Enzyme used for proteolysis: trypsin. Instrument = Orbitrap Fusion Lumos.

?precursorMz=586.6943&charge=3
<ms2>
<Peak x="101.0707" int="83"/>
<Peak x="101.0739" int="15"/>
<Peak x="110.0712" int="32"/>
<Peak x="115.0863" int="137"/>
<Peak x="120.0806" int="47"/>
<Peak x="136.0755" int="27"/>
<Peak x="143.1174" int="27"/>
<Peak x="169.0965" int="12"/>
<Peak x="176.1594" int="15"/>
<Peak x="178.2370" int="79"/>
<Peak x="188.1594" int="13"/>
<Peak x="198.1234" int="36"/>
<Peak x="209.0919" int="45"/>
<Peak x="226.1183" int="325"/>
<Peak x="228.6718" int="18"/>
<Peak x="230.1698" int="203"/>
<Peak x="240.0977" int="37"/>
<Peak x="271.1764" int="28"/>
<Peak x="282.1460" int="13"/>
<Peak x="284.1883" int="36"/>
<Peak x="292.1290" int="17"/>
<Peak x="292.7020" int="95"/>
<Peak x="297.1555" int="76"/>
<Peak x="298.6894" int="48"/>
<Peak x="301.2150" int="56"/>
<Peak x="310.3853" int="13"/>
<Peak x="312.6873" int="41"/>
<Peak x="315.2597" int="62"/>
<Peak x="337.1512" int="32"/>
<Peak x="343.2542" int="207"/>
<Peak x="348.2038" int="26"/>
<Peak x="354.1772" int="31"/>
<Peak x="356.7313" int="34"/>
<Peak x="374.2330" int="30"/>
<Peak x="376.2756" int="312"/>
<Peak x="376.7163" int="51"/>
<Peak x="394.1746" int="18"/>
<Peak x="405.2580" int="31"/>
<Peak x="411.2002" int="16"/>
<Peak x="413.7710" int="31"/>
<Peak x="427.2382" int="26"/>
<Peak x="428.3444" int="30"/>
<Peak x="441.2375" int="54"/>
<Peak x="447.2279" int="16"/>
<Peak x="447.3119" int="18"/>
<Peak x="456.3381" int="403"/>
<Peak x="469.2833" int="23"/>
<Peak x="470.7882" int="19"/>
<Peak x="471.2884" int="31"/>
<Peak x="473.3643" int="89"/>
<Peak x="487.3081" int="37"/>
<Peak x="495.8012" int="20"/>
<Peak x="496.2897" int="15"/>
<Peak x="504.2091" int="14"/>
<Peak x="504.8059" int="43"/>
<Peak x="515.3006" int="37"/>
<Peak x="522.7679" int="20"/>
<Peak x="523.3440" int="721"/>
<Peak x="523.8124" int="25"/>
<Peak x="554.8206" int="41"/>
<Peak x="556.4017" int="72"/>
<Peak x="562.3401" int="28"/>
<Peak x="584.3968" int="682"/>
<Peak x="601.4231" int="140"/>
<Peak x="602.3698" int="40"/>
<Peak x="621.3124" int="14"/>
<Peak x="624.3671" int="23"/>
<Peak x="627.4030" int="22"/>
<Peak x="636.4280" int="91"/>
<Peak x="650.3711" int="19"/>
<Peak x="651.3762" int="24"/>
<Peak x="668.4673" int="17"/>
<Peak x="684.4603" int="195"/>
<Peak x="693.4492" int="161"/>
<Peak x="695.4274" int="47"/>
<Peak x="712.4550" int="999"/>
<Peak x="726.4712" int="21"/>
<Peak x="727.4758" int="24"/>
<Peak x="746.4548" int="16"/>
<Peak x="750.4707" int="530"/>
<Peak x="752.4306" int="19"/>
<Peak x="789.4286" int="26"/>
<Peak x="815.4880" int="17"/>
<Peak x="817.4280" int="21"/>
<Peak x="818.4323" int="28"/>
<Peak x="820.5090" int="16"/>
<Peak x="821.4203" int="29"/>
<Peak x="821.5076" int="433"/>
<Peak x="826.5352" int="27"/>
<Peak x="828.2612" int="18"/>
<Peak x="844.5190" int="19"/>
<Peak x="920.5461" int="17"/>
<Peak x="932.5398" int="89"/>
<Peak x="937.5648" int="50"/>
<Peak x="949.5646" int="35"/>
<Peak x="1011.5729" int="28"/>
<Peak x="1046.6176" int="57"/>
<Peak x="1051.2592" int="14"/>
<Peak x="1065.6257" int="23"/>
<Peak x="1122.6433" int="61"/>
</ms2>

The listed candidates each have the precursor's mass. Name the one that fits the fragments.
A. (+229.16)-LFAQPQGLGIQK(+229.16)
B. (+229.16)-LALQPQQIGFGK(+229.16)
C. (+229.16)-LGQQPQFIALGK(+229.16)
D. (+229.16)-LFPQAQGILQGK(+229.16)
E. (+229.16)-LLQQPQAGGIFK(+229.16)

Option: E; peptide: (+229.16)-LLQQPQAGGIFK(+229.16).

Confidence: 99%
Fragment annotation: Q immonium at 101.07, F immonium at 120.08, int(QP-CO) at 198.12, int(QP) at 226.12, cleaved tag at 230.17, int(PQA) at 297.16, a1 at 315.26, b1 at 343.25, int(QQP) at 354.18, y1 at 376.28, int(PQAGG) at 411.20, a2 at 428.34, b2 at 456.34, y8-NH3++ at 515.30, y2 at 523.34, y8++ at 523.81, a3 at 556.40, b3 at 584.40, y3 at 636.43, a4 at 684.46, y4 at 693.45, b4-NH3 at 695.43, b4 at 712.46, y5 at 750.47, y6 at 821.51, b6-NH3 at 920.55, y7-NH3 at 932.54, b6 at 937.56, y7 at 949.56, y8 at 1046.62, b8 at 1065.63, b9 at 1122.64